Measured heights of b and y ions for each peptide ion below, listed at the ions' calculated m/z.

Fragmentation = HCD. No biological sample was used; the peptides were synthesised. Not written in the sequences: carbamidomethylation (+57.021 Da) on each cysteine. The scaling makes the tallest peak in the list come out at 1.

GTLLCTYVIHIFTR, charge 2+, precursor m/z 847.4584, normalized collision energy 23
272.160, 0.37 = b3
276.167, 0.10 = y2
385.245, 0.28 = b4
423.235, 0.46 = y3
536.319, 0.24 = y4
545.275, 0.18 = b5
646.323, 0.07 = b6
655.340, 0.55 = y10++
673.378, 0.81 = y5
711.882, 0.87 = y11++
768.424, 0.53 = y12++
786.462, 0.66 = y6
809.386, 0.07 = b7
818.948, 0.13 = y13++
885.531, 0.58 = y7
908.455, 0.23 = b8
1021.539, 0.20 = b9
1048.594, 0.53 = y8
1149.641, 0.83 = y9
1158.598, 0.27 = b10
1271.682, 0.29 = b11
1309.672, 1.00 = y10
1422.756, 0.13 = y11
1519.798, 0.07 = b13

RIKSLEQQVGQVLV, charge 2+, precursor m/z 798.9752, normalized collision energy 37
118.086, 0.11 = y1
231.170, 0.61 = y2
270.192, 0.36 = b2
398.287, 0.36 = b3
428.256, 0.33 = b7++
492.285, 0.96 = b8++
541.819, 0.91 = b9++
570.330, 0.52 = b10++
598.404, 0.31 = b5
634.359, 0.93 = b11++
727.446, 0.81 = b6
855.505, 0.83 = b7
983.563, 0.83 = b8
1082.632, 0.46 = b9
1139.653, 1.00 = b10
1267.712, 0.60 = b11
1366.780, 0.16 = b12

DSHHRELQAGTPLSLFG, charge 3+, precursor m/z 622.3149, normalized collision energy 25
223.108, 1.00 = y2
336.192, 0.06 = y3
340.125, 0.01 = b3
423.224, 0.02 = y4
438.210, 0.02 = b7++
477.184, 0.01 = b4
502.239, 0.02 = b8++
537.757, 0.02 = b9++
566.268, 0.02 = b10++
616.792, 0.32 = b11++
721.860, 0.23 = b13++
765.376, 0.62 = b14++
821.918, 0.50 = b15++
875.412, 0.02 = b7
1003.470, 0.02 = b8
1074.508, 0.02 = b9
1232.577, 0.05 = b11

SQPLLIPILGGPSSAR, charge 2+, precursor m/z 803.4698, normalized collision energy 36
175.119, 0.02 = y1
216.098, 0.11 = b2
246.156, 0.01 = y2
313.151, 0.03 = b3
333.188, 0.01 = y3
426.235, 0.05 = b4
477.772, 0.01 = y10++
517.273, 0.01 = y5
539.319, 0.04 = b5
574.294, 0.02 = y6
631.316, 0.06 = y7
652.403, 0.01 = b6
744.400, 0.04 = y8
857.484, 0.02 = y9
954.537, 1.00 = y10
1067.621, 0.18 = y11
1180.705, 0.09 = y12
1293.789, 0.02 = y13
1390.842, 0.08 = y14

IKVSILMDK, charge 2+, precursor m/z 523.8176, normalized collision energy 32
147.113, 0.08 = y1
242.186, 0.24 = b2
262.140, 0.12 = y2
310.178, 0.01 = y5++
341.255, 0.12 = b3
393.180, 0.17 = y3
428.287, 0.02 = b4
467.276, 0.44 = y8++
506.264, 0.16 = y4
541.371, 0.03 = b5
619.348, 0.07 = y5
654.455, 0.01 = b6
706.380, 0.43 = y6
785.495, 0.01 = b7
805.449, 1.00 = y7
900.522, 0.01 = b8
933.544, 0.12 = y8

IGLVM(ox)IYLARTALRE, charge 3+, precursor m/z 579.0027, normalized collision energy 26
148.060, 0.01 = y1
171.113, 0.17 = b2
284.197, 0.28 = b3
304.162, 0.01 = y2
373.219, 0.01 = y6++
383.265, 0.08 = b4
408.738, 0.04 = y7++
465.280, 0.09 = y8++
488.283, 0.01 = y4
530.301, 0.04 = b5
546.812, 0.21 = y9++
573.839, 0.01 = b10++
589.330, 0.02 = y5
603.354, 0.30 = y10++
624.363, 0.01 = b11++
643.385, 0.02 = b6
676.871, 0.92 = y11++
726.406, 0.69 = y12++
782.948, 0.23 = y13++
806.448, 0.01 = b7
811.458, 1.00 = y14++
919.532, 0.01 = b8

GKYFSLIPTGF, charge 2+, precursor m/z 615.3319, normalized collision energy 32
166.086, 0.69 = y1
186.124, 0.09 = b2
223.108, 0.29 = y2
324.155, 0.17 = y3
349.187, 0.06 = b3
421.208, 1.00 = y4
496.255, 0.08 = b4
534.292, 0.33 = y5
583.287, 0.04 = b5
696.372, 0.21 = b6
809.456, 0.33 = b7
1007.556, 0.04 = b9
1064.578, 0.07 = b10

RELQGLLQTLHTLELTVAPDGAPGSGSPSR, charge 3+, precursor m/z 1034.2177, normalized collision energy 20
175.119, 0.08 = y1
359.204, 0.07 = y3
578.273, 0.04 = y13++
645.370, 0.09 = b11++
695.894, 0.05 = b12++
744.363, 0.17 = y8
752.436, 0.06 = b13++
816.957, 0.25 = b14++
872.422, 0.13 = y10
873.499, 0.25 = b15++
924.023, 0.19 = b16++
973.557, 0.36 = b17++
1009.076, 0.87 = b18++
1031.532, 0.05 = y21++
1084.502, 1.00 = y12
1115.115, 0.08 = b20++
1143.626, 0.09 = b21++
1155.539, 0.55 = y13
1179.145, 0.10 = b22++
1254.607, 0.12 = y14
1355.655, 0.08 = y15

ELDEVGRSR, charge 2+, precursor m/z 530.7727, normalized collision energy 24
175.119, 0.08 = y1
243.134, 0.02 = b2
262.151, 0.03 = y2
287.675, 0.13 = y5++
352.196, 1.00 = y6++
409.709, 0.09 = y7++
466.251, 0.46 = y8++
475.274, 0.07 = y4
487.203, 0.08 = b4
574.342, 0.09 = y5
818.411, 0.08 = y7
886.427, 0.10 = b8

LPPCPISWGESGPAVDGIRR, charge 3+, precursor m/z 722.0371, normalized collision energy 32
175.119, 0.13 = y1
211.144, 0.16 = b2
468.228, 0.05 = b4
501.326, 0.16 = y4
607.318, 0.08 = y12++
678.364, 0.11 = b6
700.357, 0.09 = y13++
743.873, 0.19 = y14++
800.416, 0.07 = y15++
848.942, 1.00 = y16++
928.957, 0.13 = y17++
977.484, 0.60 = y18++

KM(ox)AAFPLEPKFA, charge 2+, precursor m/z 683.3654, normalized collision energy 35
237.123, 0.24 = y2
276.138, 0.11 = b2
331.670, 0.07 = b6++
347.175, 0.07 = b3
365.218, 0.21 = y3
388.212, 0.01 = b7++
418.212, 0.11 = b4
452.733, 0.01 = b8++
462.271, 1.00 = y4
565.280, 0.46 = b5
591.314, 0.05 = y5
638.842, 0.07 = b11++
662.333, 0.02 = b6
704.398, 0.02 = y6
775.417, 0.15 = b7
801.451, 0.27 = y7
904.460, 0.44 = b8
948.519, 0.09 = y8
1019.556, 0.04 = y9
1090.593, 0.09 = y10
1237.629, 0.03 = y11

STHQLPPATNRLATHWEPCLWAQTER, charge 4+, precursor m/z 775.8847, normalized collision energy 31
175.119, 0.17 = y1
189.087, 0.02 = b2
304.162, 0.04 = y2
326.146, 0.33 = b3
405.209, 0.07 = y3
454.204, 0.55 = b4
524.265, 0.03 = b10++
533.268, 0.28 = y4
542.622, 0.11 = b15+++
567.289, 0.57 = b5
580.779, 0.90 = y9++
602.315, 0.05 = b11++
604.305, 0.47 = y5
604.648, 0.12 = b16+++
645.301, 0.02 = y10++
647.662, 0.38 = b17+++
664.341, 0.04 = b6
680.013, 0.06 = b18+++
694.376, 0.04 = b13++
723.353, 0.09 = y17+++
733.357, 0.08 = b19+++
744.900, 0.16 = b14++
771.052, 0.08 = b20+++
790.384, 0.55 = y6
813.429, 0.37 = b15++
845.417, 0.42 = y21+++
883.111, 0.06 = y22+++
903.468, 0.30 = y7
906.469, 0.08 = b16++
970.990, 0.18 = b17++
971.484, 0.25 = y24+++
1063.499, 0.17 = y8
1099.532, 0.04 = b19++
1160.552, 1.00 = y9
1219.095, 0.08 = y20++
1267.621, 0.05 = y21++
1289.594, 0.12 = y10
1488.792, 0.04 = b14

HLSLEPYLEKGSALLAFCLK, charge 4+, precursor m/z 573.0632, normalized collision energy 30
147.113, 0.06 = y1
251.150, 0.23 = b2
260.197, 0.08 = y2
284.152, 0.05 = y4++
319.670, 0.09 = y5++
338.182, 0.04 = b3
339.184, 0.03 = b6++
376.212, 0.09 = y6++
420.228, 0.16 = y3
451.266, 0.15 = b4
477.258, 0.02 = b8++
540.299, 0.02 = y10++
567.296, 0.61 = y4
570.648, 0.12 = y15+++
580.309, 0.62 = b5
604.347, 0.04 = y11++
638.333, 1.00 = y5
668.868, 0.07 = y12++
677.352, 0.04 = b18+++
677.362, 0.04 = b6
677.854, 0.05 = b12++
713.372, 0.26 = b13++
725.410, 0.09 = y13++
751.417, 0.36 = y6
769.914, 0.24 = b14++
806.942, 0.08 = y14++
826.456, 0.07 = b15++
840.425, 0.12 = b7
855.468, 0.11 = y15++
864.501, 0.02 = y7
953.509, 0.17 = b8
1079.592, 0.03 = y10
1082.552, 0.17 = b9
1210.647, 0.02 = b10

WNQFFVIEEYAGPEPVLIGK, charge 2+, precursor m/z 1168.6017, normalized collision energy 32
204.134, 0.59 = y2
301.130, 0.43 = b2
317.218, 0.33 = y3
429.188, 0.54 = b3
430.302, 0.33 = y4
576.257, 0.19 = b4
626.424, 1.00 = y6
822.393, 0.15 = b6
852.519, 0.30 = y8
909.540, 0.70 = y9
980.578, 0.45 = y10
1143.641, 0.21 = y11
1272.683, 0.24 = y12
1401.726, 0.33 = y13
1514.810, 0.51 = y14
1613.879, 0.18 = y15